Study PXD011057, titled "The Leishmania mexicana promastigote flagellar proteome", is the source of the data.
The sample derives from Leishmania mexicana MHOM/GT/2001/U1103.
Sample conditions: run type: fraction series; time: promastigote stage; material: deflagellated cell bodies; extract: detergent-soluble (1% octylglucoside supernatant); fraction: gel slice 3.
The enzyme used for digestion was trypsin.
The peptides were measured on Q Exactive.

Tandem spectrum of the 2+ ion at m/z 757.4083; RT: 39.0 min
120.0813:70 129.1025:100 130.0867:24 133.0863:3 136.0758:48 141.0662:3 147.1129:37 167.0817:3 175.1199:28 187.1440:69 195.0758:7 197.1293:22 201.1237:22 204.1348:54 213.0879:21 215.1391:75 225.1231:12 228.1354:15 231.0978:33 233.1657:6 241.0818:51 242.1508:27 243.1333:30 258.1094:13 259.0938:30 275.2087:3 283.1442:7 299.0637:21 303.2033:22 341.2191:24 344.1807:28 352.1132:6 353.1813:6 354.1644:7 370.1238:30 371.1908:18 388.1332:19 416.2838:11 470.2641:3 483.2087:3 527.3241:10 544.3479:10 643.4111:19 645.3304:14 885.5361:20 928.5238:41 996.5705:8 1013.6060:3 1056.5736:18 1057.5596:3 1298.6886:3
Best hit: EEELQEIVQLVGK, 99%
PTMs: none; Matched intensity: 46%; Observed mass: 1512.802 Da; Order not fixed by the main ion series: E6-I7
Peaks accounted for:
129.1025 y1-H2O
130.0867 y1-NH3
147.1129 y1
204.1348 y2
231.0978 a2
241.0818 b2-H2O
259.0938 b2
303.2033 y3
341.2191 internal-IVQ
353.1813 internal-ELQ-H2O
370.1238 b3-H2O
371.1908 internal-ELQ
388.1332 b3
416.2838 y4
470.2641 internal-QEIV
483.2087 b4-H2O
527.3241 y5-NH3
544.3479 y5
643.4111 y6
885.5361 y8
996.5705 y9-NH3
1013.6060 y9